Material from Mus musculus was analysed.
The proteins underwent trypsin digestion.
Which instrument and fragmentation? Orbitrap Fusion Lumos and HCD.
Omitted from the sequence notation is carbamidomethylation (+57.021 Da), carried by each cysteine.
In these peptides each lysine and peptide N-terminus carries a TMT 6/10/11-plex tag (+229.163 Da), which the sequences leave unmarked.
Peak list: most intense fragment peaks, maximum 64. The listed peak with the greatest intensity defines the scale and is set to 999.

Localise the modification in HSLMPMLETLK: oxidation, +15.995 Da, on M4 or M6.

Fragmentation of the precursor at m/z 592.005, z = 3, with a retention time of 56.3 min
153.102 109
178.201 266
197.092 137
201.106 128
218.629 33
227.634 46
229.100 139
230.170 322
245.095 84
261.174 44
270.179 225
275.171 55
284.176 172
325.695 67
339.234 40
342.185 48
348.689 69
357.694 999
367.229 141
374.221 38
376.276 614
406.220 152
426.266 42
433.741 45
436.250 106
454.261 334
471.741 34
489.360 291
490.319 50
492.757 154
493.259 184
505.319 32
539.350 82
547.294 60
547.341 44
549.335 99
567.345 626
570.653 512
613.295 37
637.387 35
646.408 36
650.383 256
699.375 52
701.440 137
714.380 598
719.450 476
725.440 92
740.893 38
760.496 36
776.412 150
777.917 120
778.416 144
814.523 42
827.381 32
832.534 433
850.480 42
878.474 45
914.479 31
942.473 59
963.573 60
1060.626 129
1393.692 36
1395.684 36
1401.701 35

b4^2 at 357.694, b5^2 at 406.220 and b4 at 714.380 can be matched with the modification on M4, but not with it on M6. The answer is M4, corresponding to HSLM(+15.99)PMLETLK.

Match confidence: 0.99
Interpreted peaks: 376.276 -> y1 | 489.360 -> y2 | 719.450 -> y4 | 832.534 -> y5 | 963.573 -> y6 | 1060.626 -> y7 | 367.229 -> b1 | 454.261 -> b2 | 227.634 -> b2^2 | 567.345 -> b3 | 284.176 -> b3^2 | 714.380 -> b4 | 357.694 -> b4^2 | 406.220 -> b5^2 | 942.473 -> b6 | 471.741 -> b6^2 | 701.440 -> y4-H2O | 814.523 -> y5-H2O | 436.250 -> b2-H2O | 218.629 -> b2-H2O^2 | 549.335 -> b3-H2O | 275.171 -> b3-H2O^2 | 650.383 -> b4-CH4SO | 348.689 -> b4-H2O^2 | 878.474 -> b6-CH4SO | 339.234 -> a1 | 426.266 -> a2 | 539.350 -> a3 | 914.479 -> a6 | 201.106 -> PM-CO internal | 229.100 -> PM internal | 245.095 -> M(+15.99)P internal | 342.185 -> PML internal | 230.170 -> whole tag